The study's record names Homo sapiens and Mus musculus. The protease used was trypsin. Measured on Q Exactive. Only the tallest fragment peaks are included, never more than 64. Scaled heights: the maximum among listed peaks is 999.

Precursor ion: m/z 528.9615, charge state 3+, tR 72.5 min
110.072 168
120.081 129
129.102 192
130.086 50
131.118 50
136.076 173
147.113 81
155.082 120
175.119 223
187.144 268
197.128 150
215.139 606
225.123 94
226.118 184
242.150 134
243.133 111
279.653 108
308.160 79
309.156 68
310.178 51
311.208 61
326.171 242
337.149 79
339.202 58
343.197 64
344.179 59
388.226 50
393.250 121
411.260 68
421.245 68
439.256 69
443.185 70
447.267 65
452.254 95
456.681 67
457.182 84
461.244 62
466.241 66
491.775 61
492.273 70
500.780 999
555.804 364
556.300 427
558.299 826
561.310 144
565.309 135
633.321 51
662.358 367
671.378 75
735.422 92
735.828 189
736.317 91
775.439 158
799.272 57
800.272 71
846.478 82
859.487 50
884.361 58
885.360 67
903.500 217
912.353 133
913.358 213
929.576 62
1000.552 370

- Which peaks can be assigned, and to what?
  internal PG 155.08, y1 175.12, a2 215.14, b2-H2O 225.12, internal QP 226.12, internal LQ 242.15, b2 243.13, b3-H2O 326.17, internal LQP 339.20, internal TLQ 343.20, b3 344.18, y7^2 388.23, b4-H2O 439.26, y4 447.27, y9^2 452.25, y10-H2O^2 491.78, y10-H2O^2 isotope 492.27, y10^2 500.78, y11-H2O^2 555.80, y11-NH3^2 556.30, y5 561.31, y6 662.36, y7 775.44, y8 846.48, y9 903.50, y10 1000.55

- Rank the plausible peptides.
  ELTLQPGALTNSGKR
Confidence: confident

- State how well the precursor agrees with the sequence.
  The error is -0.3 ppm relative to the theoretical m/z of 528.9616.

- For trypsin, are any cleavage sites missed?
  The number of missed sites is 1: after K14.